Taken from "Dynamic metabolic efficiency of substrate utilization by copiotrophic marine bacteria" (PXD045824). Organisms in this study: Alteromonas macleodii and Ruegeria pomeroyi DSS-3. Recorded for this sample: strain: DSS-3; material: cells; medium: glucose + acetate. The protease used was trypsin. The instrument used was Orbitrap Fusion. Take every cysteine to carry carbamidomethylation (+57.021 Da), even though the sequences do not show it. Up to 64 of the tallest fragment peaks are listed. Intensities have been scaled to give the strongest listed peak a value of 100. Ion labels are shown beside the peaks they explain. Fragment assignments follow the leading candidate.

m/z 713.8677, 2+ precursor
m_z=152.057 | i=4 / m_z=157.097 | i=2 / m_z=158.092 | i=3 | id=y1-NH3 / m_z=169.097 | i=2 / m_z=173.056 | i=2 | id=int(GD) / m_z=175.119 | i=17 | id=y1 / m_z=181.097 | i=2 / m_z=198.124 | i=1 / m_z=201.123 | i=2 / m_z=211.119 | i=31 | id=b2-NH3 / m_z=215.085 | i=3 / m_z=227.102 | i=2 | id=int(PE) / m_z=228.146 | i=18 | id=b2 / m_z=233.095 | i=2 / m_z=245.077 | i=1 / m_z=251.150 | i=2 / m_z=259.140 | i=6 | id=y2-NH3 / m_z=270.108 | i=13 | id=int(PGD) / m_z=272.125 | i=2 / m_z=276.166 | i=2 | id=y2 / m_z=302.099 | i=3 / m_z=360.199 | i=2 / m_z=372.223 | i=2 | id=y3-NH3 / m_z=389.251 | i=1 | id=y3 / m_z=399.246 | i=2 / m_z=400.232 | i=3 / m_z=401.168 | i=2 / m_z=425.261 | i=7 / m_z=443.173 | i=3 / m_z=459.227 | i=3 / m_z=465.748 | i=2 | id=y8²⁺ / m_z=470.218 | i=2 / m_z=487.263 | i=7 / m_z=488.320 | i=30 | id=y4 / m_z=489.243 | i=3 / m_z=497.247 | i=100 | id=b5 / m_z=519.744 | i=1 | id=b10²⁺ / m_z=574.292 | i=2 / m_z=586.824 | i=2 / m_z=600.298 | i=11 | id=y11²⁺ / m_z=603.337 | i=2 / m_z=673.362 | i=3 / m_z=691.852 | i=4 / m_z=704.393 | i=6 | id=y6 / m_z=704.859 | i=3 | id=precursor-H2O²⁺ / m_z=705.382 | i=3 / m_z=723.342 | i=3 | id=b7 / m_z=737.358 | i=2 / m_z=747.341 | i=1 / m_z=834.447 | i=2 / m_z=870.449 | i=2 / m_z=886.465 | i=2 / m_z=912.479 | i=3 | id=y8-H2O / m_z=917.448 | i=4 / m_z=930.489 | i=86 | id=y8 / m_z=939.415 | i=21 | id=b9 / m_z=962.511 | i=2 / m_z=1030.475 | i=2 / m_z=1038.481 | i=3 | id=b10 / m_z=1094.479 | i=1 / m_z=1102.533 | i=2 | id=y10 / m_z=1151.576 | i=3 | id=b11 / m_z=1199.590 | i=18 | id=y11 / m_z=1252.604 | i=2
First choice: ARPGDPETDVLTR
Confidence in the match: almost certain, 99%
Modifications: none
Formula: C59H99N19O22
Theoretical neutral mass: 1425.7212 Da
Precursor mass error: -0.3 ppm
Share of listed intensity explained: 80%
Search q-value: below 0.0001
Precursor neutral mass: 1425.721 Da
Stretches of unproven order: A1-R2, G4-D5, P6-E7, T8-D9
Probably co-isolated: MTVCNM[Oxidation]AIEGGAR (2+, m/z 713.32): b2 233.095, y4 360.199, y5 489.243, y7 673.362, y10 1094.479